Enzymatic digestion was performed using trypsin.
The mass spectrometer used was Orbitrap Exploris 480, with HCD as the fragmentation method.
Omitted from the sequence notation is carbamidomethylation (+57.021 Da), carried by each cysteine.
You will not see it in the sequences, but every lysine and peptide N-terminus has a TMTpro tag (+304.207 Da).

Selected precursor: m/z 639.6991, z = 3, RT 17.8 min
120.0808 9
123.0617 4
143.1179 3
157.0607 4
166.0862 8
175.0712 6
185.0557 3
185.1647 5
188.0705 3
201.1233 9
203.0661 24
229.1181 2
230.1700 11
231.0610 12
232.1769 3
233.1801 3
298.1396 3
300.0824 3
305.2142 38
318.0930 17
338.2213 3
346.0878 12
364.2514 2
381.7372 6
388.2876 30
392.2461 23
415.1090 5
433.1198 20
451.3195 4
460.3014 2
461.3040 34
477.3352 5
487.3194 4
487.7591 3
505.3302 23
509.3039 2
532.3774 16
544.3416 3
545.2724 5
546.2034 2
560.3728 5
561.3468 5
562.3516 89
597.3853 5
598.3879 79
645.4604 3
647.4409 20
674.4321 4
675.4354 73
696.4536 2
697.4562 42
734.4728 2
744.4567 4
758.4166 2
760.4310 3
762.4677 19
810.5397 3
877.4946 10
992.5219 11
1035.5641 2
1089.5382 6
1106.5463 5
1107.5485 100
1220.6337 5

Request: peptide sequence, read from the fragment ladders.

The precursor, m/z 639.6991 with charge state 3+, has neutral mass 1916.075 Da.

Reading the y ions from the C-terminus, with water plus a proton (19.018) as the start:
y1 166.0862: +147.0684 = F
y2 598.3879: +432.3017 = K(+304.21)
y3 697.4562: +99.0683 = V
y4 810.5397: +113.0835 = L/I
Gap from the last y ion to MH+: 1106.54 = an open gap

Take a proton (1.007) as the start and read the b series from the N-terminus:
b1 392.2461: +391.2388 = S with the terminal +304.21
b2 505.3302: +113.0841 = L/I
b3 562.3516: +57.0214 = G
b4 675.4354: +113.0838 = L/I
b5 762.4677: +87.0323 = S
b6 877.4946: +115.0269 = D
b7 992.5219: +115.0273 = D
b8 1107.5485: +115.0266 = D
b9 1220.6337: +113.0852 = L/I
Step from the last b ion to MH+ less water: 678.44 = an open gap

For the matched peptide, SLGLSDDDIVKF, the calculated mass is 1916.075 Da. These steps cannot tell L from I.

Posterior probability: 0.99
Peak assignments:
* 166.09 = y1
* 598.39 = y2
* 697.46 = y3
* 810.54 = y4
* 392.25 = b1
* 505.33 = b2
* 562.35 = b3
* 675.44 = b4
* 762.47 = b5
* 877.49 = b6
* 992.52 = b7
* 1107.55 = b8
* 1220.63 = b9
* 487.32 = b2-H2O
* 544.34 = b3-H2O
* 744.46 = b5-H2O
* 1089.54 = b8-H2O
* 364.25 = a1
* 477.34 = a2
* 647.44 = a4
* 734.47 = a5
* 175.07 = int. SD-CO
* 185.06 = int. SD-H2O
* 201.12 = int. LS
* 203.07 = int. SD
* 229.12 = int. DI
* 231.06 = int. DD
* 300.08 = int. SDD-H2O
* 318.09 = int. SDD
* 346.09 = int. DDD
* 433.12 = int. SDDD
* 532.38 = int. VK
* 645.46 = int. IVK
* 120.08 = F immonium
* 305.21 = tag ion